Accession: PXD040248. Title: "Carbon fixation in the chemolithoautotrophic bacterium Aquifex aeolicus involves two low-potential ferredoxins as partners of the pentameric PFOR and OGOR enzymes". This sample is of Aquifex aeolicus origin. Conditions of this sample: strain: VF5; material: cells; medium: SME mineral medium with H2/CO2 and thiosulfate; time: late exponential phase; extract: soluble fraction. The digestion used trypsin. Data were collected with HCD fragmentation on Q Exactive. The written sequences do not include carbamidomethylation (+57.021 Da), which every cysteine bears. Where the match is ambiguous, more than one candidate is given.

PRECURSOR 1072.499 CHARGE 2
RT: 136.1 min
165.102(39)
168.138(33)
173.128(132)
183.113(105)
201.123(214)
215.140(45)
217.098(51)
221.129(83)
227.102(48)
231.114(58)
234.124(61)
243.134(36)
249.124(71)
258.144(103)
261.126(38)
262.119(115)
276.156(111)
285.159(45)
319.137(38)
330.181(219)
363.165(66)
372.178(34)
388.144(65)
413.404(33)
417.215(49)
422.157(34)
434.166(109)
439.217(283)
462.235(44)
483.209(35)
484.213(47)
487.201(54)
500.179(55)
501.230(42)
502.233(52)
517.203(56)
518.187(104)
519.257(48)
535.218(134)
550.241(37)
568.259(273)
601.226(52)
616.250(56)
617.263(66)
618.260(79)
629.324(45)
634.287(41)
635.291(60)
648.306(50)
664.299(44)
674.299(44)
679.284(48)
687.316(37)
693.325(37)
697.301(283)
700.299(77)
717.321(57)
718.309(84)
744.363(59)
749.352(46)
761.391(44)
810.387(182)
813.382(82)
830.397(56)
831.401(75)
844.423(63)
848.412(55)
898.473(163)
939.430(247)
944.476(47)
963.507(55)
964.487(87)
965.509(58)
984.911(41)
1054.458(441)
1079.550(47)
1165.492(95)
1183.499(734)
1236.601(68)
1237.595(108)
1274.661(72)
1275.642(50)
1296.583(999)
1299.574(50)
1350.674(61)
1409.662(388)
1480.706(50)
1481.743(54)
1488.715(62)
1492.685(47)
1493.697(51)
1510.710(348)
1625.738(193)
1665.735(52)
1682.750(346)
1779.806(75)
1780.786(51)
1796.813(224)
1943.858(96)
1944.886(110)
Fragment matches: 276.156 is y2 +EK; 439.217 is y3 +Y; 568.259 is y4 +E; 697.301 is y5 +E; 810.387 is y6 +L; 939.430 is y7 +E; 1054.458 is y8 +D; 1183.499 is y9 +E; 1296.583 is y10 +L; 1409.662 is y11 +L; 1510.710 is y12 +T; 1625.738 is y13 +D; 813.382 is y13^2; 1682.750 is y14 +G; 1796.813 is y15 +N; 1943.858 is y16 +F; 201.123 is b2 +VT; 462.235 is b4 +FN; 519.257 is b5 +G; 634.287 is b6 +D; 848.412 is b8 +TL; 258.144 is y2-H2O; 679.284 is y5-H2O; 1165.492 is y9-H2O; 1492.685 is y12-H2O; 1493.697 is y12-NH3; 1665.735 is y14-NH3; 183.113 is b2-H2O; 330.181 is b3-H2O; 502.233 is b5-NH3; 617.263 is b6-NH3; 717.321 is b7-H2O; 718.309 is b7-NH3; 830.397 is b8-H2O; 944.476 is b9-NH3; 173.128 is a2; 215.140 is TL internal; 221.129 is TF-CO internal; 231.114 is TF-H2O internal; 234.124 is FN-CO internal; 243.134 is LE internal; 249.124 is TF internal; 262.119 is FN internal; 319.137 is FNG internal; 363.165 is TFN internal; 372.178 is ELE internal; 388.144 is NGDT internal; 422.157 is EEY internal; 434.166 is FNGD internal; 487.201 is LEDE internal
Sequences that fit:
#1 VTFNGDTLLEDELEEYEK - 99%
Theoretical neutral mass: 2142.9845 Da
Bond coverage: 15 of 17
From protein: Phosphoribosylformylglycinamidine synthase subunit PurL (purL, O67691)
Residues: 715-732